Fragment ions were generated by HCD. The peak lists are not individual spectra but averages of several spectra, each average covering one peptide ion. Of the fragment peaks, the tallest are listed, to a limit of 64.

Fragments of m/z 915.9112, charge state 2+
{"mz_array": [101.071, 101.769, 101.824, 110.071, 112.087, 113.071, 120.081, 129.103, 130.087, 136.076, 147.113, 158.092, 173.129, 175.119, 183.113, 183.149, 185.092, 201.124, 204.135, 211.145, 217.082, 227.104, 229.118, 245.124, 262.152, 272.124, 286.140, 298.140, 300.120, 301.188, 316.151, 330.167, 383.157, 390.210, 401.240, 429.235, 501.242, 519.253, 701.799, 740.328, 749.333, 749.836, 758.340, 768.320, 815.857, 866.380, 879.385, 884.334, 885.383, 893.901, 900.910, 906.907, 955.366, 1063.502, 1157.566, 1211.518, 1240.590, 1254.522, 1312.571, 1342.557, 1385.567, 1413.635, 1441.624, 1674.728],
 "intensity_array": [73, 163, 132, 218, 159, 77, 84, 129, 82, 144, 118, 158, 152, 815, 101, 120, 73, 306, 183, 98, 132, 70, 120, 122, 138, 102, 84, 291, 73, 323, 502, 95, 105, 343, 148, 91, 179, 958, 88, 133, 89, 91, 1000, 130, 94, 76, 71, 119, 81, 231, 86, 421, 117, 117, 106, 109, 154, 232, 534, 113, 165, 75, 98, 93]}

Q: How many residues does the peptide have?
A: 17 residues.

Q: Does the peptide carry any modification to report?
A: Yes, the peptide carries a sodium ion in place of a proton on E7.

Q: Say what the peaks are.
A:
175.119	y1 +R
262.152	y2 +S
390.210	y3 +Q
519.253	y4 +E
879.385	y8
1063.502	y10 +IA
701.799	y13++ +MGE[+21.9819]
758.340	y14++ +I
815.857	y15++ +D
866.380	y16++ +T
201.124	b2 +VT
316.151	b3 +D
429.235	b4 +I
768.320	b7 +MGE[+21.9819]
1312.571	b13
1441.624	b14 +E
158.092	y1-NH3
245.124	y2-NH3
501.242	y4-H2O
1254.522	y12-NH3
1385.567	y13-NH3
749.333	y14-H2O++
183.113	b2-H2O
298.140	b3-H2O
173.129	a2
401.240	a4
740.328	a7
1413.635	a14
906.907	p-H2O++
217.082	internal TD
229.118	internal DI
330.167	internal TDI
101.071	immonium Q
112.087	immonium R-NH3
749.836	y14-H2O++ iso1

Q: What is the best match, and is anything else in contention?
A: VTDIMGEIASASDEQSR and a sodium ion in place of a proton (+21.982 Da), position not fixed by the fragments (confidence 99%)